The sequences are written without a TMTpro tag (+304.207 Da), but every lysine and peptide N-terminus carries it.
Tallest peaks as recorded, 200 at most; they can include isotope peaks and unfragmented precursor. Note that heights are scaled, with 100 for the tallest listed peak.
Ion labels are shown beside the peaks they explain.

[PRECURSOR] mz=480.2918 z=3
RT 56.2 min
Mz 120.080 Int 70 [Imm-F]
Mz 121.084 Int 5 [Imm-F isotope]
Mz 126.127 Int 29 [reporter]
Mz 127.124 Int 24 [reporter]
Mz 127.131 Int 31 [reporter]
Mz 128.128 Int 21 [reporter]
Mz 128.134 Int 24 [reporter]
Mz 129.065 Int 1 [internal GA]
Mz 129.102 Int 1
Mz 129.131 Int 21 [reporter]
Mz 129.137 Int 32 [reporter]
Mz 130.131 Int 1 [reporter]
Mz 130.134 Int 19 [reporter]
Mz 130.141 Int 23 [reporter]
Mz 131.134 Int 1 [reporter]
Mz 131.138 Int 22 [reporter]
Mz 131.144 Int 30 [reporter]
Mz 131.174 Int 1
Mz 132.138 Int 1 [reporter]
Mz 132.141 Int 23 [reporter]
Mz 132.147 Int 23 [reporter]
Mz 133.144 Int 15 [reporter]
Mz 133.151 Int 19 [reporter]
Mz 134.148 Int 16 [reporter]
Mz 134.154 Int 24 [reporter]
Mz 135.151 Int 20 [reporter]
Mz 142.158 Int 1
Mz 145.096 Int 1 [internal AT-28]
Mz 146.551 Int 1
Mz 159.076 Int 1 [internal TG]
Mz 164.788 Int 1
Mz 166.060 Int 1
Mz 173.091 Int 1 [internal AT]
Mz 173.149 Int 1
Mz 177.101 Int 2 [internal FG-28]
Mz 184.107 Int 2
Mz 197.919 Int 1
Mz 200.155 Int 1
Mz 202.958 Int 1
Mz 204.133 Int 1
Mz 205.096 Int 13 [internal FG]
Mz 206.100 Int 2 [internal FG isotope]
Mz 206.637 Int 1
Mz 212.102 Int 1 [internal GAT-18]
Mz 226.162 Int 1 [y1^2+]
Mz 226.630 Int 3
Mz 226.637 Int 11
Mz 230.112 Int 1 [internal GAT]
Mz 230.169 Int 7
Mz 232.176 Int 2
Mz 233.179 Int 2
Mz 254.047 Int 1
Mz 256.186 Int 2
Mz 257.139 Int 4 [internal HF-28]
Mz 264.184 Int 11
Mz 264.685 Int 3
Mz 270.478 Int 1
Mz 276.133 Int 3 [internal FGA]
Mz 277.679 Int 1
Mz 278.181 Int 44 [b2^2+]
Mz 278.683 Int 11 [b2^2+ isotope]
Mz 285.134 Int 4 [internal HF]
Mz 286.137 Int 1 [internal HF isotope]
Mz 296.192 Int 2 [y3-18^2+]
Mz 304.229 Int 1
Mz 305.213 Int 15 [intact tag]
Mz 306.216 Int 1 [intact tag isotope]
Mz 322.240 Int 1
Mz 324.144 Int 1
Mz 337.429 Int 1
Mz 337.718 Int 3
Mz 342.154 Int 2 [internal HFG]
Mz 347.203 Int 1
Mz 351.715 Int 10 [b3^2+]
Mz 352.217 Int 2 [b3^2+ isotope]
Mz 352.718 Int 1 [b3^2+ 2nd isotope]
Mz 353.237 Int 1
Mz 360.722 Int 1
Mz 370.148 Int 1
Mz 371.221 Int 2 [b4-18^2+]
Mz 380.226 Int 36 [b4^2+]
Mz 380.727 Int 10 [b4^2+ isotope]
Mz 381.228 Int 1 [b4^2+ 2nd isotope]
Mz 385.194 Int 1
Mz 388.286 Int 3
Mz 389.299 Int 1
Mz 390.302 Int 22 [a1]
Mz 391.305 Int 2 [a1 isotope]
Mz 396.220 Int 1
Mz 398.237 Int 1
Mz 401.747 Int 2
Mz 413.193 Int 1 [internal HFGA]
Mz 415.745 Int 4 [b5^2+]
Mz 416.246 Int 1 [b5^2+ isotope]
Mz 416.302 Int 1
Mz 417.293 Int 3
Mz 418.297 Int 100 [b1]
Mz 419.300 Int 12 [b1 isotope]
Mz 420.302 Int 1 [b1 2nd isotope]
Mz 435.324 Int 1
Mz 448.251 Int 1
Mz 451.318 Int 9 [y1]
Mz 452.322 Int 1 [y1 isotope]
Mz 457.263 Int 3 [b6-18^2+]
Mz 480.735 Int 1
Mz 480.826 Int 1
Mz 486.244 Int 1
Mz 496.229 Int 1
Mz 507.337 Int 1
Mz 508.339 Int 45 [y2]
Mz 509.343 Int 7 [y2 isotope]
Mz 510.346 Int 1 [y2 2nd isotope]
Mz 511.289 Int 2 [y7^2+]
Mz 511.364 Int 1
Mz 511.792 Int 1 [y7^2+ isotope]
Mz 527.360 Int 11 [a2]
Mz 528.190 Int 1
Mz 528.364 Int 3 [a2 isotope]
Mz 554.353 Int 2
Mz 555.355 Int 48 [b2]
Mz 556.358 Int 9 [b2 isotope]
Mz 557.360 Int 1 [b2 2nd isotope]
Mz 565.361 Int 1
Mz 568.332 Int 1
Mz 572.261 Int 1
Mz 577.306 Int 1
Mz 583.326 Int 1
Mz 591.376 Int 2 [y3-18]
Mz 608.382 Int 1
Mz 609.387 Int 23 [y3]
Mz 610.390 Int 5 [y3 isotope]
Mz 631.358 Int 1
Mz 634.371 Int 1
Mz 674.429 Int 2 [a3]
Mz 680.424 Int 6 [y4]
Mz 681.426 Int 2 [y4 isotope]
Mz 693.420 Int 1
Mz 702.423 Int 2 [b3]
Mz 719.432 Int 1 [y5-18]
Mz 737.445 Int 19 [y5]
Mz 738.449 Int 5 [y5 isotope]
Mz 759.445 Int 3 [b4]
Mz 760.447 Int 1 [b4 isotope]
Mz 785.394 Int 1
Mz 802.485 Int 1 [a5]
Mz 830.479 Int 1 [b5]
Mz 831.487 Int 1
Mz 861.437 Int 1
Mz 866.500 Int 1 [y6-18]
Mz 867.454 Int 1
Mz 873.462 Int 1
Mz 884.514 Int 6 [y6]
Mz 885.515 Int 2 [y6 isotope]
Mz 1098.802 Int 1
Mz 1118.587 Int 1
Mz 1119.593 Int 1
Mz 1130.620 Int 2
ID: IHFGATGK
Confidence in the match: very strong, 99%
Chemical formula: C54[13C]14H109N13[15N]4O16; Calculated monoisotopic mass: 1437.8589 Da; Error: -3.7 ppm; Bond coverage: 7 of 7; Order taken from the database: none

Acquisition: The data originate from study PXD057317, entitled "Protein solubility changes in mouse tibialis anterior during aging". The sample was sourced from Mus musculus. Tissue fractions run on short SDS gels, in-gel trypsin digestion, 18-plex TMT labelling, pooled, basic pH reverse-phase HPLC fractionation, nano C18 LC-MS/MS (90 min) on Orbitrap Exploris 480, data-dependent HCD. Sample details: material: tibialis anterior muscle; fraction: 30. The proteins underwent trypsin digestion. Acquisition: HCD on Orbitrap Exploris 480.